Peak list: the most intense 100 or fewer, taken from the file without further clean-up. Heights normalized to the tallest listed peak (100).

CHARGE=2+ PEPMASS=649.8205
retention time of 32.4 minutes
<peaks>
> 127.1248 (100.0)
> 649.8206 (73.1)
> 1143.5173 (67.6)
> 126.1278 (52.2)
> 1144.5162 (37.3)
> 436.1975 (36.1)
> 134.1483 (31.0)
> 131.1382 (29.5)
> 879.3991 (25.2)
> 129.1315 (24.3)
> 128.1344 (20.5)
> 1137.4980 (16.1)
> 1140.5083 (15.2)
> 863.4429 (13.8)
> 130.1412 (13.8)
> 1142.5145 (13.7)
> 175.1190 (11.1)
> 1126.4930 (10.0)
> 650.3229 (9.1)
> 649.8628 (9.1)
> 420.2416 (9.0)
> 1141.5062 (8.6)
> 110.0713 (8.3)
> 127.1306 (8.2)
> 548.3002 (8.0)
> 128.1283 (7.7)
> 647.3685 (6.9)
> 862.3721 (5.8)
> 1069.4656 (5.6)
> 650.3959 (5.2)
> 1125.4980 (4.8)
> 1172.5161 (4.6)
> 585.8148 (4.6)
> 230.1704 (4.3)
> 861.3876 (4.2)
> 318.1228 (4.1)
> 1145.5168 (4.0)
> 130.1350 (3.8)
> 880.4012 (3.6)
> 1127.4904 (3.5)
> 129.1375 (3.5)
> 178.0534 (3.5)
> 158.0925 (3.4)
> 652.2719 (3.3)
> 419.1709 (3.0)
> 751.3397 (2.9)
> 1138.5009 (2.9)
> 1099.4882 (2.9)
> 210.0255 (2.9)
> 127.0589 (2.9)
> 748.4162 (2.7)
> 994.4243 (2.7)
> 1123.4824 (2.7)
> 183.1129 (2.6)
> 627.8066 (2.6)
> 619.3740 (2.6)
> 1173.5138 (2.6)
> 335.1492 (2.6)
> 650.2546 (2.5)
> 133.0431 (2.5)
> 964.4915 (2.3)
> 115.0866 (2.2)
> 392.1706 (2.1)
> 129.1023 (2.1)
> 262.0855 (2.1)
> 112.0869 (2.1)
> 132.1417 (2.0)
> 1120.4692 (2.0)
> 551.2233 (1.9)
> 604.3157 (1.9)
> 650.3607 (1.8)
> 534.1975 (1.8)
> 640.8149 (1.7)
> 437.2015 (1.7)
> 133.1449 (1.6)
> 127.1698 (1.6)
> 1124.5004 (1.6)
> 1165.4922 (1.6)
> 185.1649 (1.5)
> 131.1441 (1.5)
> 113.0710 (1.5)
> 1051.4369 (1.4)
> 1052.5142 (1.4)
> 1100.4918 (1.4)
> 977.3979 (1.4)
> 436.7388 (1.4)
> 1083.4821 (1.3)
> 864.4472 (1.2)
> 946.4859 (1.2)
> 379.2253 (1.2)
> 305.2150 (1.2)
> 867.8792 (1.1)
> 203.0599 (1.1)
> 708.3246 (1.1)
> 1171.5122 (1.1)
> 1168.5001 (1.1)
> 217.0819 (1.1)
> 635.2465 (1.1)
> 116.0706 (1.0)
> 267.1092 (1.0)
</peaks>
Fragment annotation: y1 (175.1190), y2 (335.1492), y3 (436.1975), y4 (551.2233), y5 (652.2719), y6 (751.3397), y7 (879.3991), b1 (420.2416), b2 (548.3002), b3 (647.3685), b4 (748.4162), b5 (863.4429), b6 (964.4915), y1-NH3 (158.0925), y2-NH3 (318.1228), y3-NH3 (419.1709), y4-NH3 (534.1975), y4-H2O²⁺ (267.1092), y5-NH3 (635.2465), y7-H2O (861.3876), y7-NH3 (862.3721), b6-H2O (946.4859), a3 (619.3740), p-H2O²⁺ (640.8149), p²⁺ (649.8206), int(TD) (217.0819), int(TC[Carbamidomethyl]) (262.0855), immonium R-NH3 (112.0869), immonium C(cam) (133.0431), intact tag (305.2150), reporter (126.1278), reporter (127.1248), reporter (127.1306), reporter (128.1283), reporter (128.1344), reporter (129.1315), reporter (129.1375), reporter (130.1350), reporter (130.1412), reporter (131.1382), reporter (131.1441), reporter (132.1417), reporter (133.1449), reporter (134.1483), y3 iso1 (437.2015), p²⁺ iso1 (650.3229), b5 iso1 (864.4472), y7 iso1 (880.4012)
Best match: [TMTpro]-DQVTDTC[Carbamidomethyl]R (0.99)
PTMs: a TMTpro tag on the N-terminus and carbamidomethylation on C7
Elemental formula: C45[13C]7H88N14[15N]2O20S
Mass error: +0.6 ppm
Backbone bonds with an ion: 7 of 7
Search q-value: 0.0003
Source protein: Carbohydrate sulfotransferase 11 (Chst11, Q9JME2)
Organism: Mus musculus
Precursor neutral mass: 1297.626 Da
Order not shown by the fragments: none

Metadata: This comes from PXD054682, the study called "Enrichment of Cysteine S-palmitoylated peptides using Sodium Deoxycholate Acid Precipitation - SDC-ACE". The study covers Acyrthosiphon pisum and Mus musculus. Recorded for this sample: material: tissue membrane protein fraction (pooled TMT mix of six tissues); tmt channels: kidney, heart, brain, liver, brown adipose tissue, white adipose tissue (2 replicates each), tissue mixture; extract: SDC-ACE enriched de-palmitoylated peptides; method: TMTpro labelling, high pH RP fractionation, Orbitrap Exploris 480, HCD; fraction: high pH fraction 05. Digested with trypsin. Fragmentation was carried out by HCD.